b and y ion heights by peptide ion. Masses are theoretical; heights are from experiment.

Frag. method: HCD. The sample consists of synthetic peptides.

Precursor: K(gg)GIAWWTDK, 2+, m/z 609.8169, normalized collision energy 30
- 147.113 550 (y1)
- 262.140 350 (y2)
- 300.167 270 (b2)
- 363.187 530 (y3)
- 413.251 690 (b3)
- 484.288 320 (b4)
- 549.267 700 (y4)
- 670.367 320 (b5)
- 735.346 620 (y5)
- 806.383 1000 (y6)
- 856.446 190 (b6)
- 919.467 540 (y7)
- 976.489 870 (y8)
- 1072.521 130 (b8)

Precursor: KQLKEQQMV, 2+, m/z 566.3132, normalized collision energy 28
- 118.086 80 (y1)
- 249.127 570 (y2)
- 257.161 130 (b2)
- 370.245 560 (b3)
- 377.185 100 (y3)
- 378.224 100 (b6++)
- 442.253 350 (b7++)
- 498.340 180 (b4)
- 502.266 50 (y8++)
- 505.244 70 (y4)
- 507.774 1000 (b8++)
- 627.382 150 (b5)
- 634.286 50 (y5)
- 755.441 260 (b6)
- 762.381 300 (y6)
- 875.466 640 (y7)
- 883.500 500 (b7)
- 1003.524 500 (y8)
- 1014.540 90 (b8)

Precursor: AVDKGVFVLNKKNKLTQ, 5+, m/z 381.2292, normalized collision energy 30
- 147.076 760 (y1)
- 171.113 310 (b2)
- 248.124 590 (y2)
- 286.140 50 (b3)
- 361.208 40 (y3)
- 366.224 50 (y6++)
- 430.272 210 (y7++)
- 465.276 30 (b9++)
- 487.293 590 (y8++)
- 489.303 140 (y4)
- 543.835 1000 (y9++)
- 570.325 420 (b6)
- 578.009 100 (y15+++)
- 593.369 510 (y10++)
- 603.346 170 (y5)
- 666.904 230 (y11++)
- 716.438 60 (y12++)
- 717.393 300 (b7)
- 731.441 360 (y6)
- 744.948 160 (y13++)
- 859.536 100 (y7)
- 973.579 120 (y8)
- 1086.663 50 (y9)

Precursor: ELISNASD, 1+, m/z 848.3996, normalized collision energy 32
- 221.077 130 (y2)
- 243.134 1000 (b2)
- 292.114 90 (y3)
- 356.218 120 (b3)
- 443.250 80 (b4)
- 493.189 70 (y5)
- 628.330 140 (b6)

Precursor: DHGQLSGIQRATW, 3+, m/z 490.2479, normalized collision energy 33
- 205.097 320 (y1)
- 253.093 520 (b2)
- 306.145 110 (y2)
- 310.115 150 (b3)
- 319.648 70 (b6++)
- 331.174 20 (y5++)
- 348.159 30 (b7++)
- 387.716 30 (y6++)
- 438.173 660 (b4)
- 533.283 200 (y4)
- 546.781 120 (b10++)
- 551.257 320 (b5)
- 582.299 100 (b11++)
- 632.823 90 (b12++)
- 638.289 70 (b6)
- 661.342 1000 (y5)
- 695.311 360 (b7)
- 774.426 80 (y6)
- 808.395 30 (b8)
- 831.447 300 (y7)
- 918.479 90 (y8)

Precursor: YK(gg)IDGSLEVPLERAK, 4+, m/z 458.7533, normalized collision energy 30
- 136.074 130 (Imm-Y)
- 147.113 20 (y1)
- 238.482 10 (y6+++)
- 308.692 10 (y5++)
- 317.663 20 (b4++)
- 352.213 20 (y9+++)
- 357.219 1000 (y6++)
- 374.251 30 (y3)
- 406.208 70 (b2)
- 406.753 160 (y7++)
- 471.274 120 (y8++)
- 503.294 130 (y4)
- 519.293 30 (b3)
- 527.816 80 (y9++)
- 571.332 10 (y10++)
- 599.843 40 (y11++)
- 616.378 170 (y5)
- 634.320 20 (b4)
- 657.357 50 (y12++)
- 691.341 40 (b5)
- 713.430 740 (y6)
- 713.899 10 (y13++)
- 778.373 140 (b6)
- 812.499 60 (y7)
- 891.457 30 (b7)
- 941.541 30 (y8)
- 1020.500 20 (b8)

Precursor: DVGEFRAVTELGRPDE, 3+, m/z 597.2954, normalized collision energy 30
- 148.060 70 (y1)
- 215.103 110 (b2)
- 272.124 30 (b3)
- 360.140 40 (y3)
- 573.263 130 (y5)
- 621.826 20 (y11++)
- 686.347 110 (y6)
- 695.360 170 (y12++)
- 759.881 60 (y13++)
- 775.373 30 (b7)
- 788.392 1000 (y14++)
- 815.389 50 (y7)
- 874.442 30 (b8)
- 916.437 60 (y8)
- 1086.543 10 (y10)
- 1104.532 40 (b10)

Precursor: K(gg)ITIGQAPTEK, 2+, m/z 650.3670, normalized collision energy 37
- 147.113 80 (y1)
- 276.155 90 (y2)
- 356.229 80 (b2)
- 377.203 100 (y3)
- 457.277 120 (b3)
- 474.256 1000 (y4)
- 545.293 270 (y5)
- 570.361 20 (b4)
- 673.352 30 (y6)
- 730.373 400 (y7)
- 755.441 10 (b6)
- 826.478 20 (b7)
- 843.457 150 (y8)
- 944.505 490 (y9)
- 1057.589 100 (y10)

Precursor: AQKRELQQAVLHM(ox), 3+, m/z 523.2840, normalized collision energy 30
- 110.071 910 (Imm-H)
- 166.053 1000 (y1)
- 200.103 440 (b2)
- 303.112 690 (y2)
- 307.174 50 (b5++)
- 363.716 110 (b6++)
- 416.196 370 (y3)
- 427.746 270 (b7++)
- 491.775 290 (b8++)
- 515.265 400 (y4)
- 527.294 390 (b9++)
- 576.828 580 (b10++)
- 586.302 610 (y5)
- 613.342 420 (b5)
- 620.827 150 (y10++)
- 633.370 610 (b11++)
- 684.874 960 (y11++)
- 701.899 410 (b12++)
- 714.360 270 (y6)
- 726.426 200 (b6)
- 854.484 220 (b7)
- 1265.732 120 (b11)

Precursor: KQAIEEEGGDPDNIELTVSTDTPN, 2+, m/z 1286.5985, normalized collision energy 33
- 133.061 30 (y1)
- 230.114 1000 (y2)
- 257.161 10 (b2)
- 328.198 20 (b3)
- 331.161 180 (y3)
- 441.282 70 (b4)
- 570.325 40 (b5)
- 634.268 50 (y6)
- 635.283 20 (b12++)
- 692.305 60 (b13++)
- 699.367 40 (b6)
- 733.336 20 (y7)
- 748.847 80 (b14++)
- 813.368 50 (b15++)
- 828.410 80 (b7)
- 885.431 30 (b8)
- 920.434 20 (b17++)
- 942.453 30 (b9)
- 947.468 20 (y9)
- 1057.480 260 (b10)
- 1269.559 40 (b12)
- 1383.602 10 (b13)
- 1496.686 20 (b14)

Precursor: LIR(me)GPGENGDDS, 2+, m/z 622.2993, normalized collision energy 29
- 106.050 110 (y1)
- 221.077 520 (y2)
- 227.175 200 (b2)
- 336.104 70 (y3)
- 369.219 70 (b7++)
- 393.125 110 (y4)
- 397.292 400 (b3)
- 426.240 270 (b8++)
- 454.314 200 (b4)
- 454.751 190 (b9++)
- 507.168 130 (y5)
- 512.265 530 (b10++)
- 551.366 80 (b5)
- 569.778 780 (b11++)
- 608.388 270 (b6)
- 737.430 1000 (b7)
- 790.285 60 (y8)
- 847.306 120 (y9)
- 851.473 640 (b8)
- 908.495 360 (b9)
- 1017.423 360 (y10)
- 1023.522 710 (b10)
- 1130.507 40 (y11)
- 1138.549 120 (b11)

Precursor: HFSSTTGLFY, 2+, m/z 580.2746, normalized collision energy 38
- 182.081 920 (y1)
- 285.135 770 (b2)
- 329.150 640 (y2)
- 372.167 140 (b3)
- 459.199 90 (b4)
- 560.246 90 (b5)
- 661.294 70 (b6)
- 718.315 1000 (b7)
- 831.400 480 (b8)
- 978.468 40 (b9)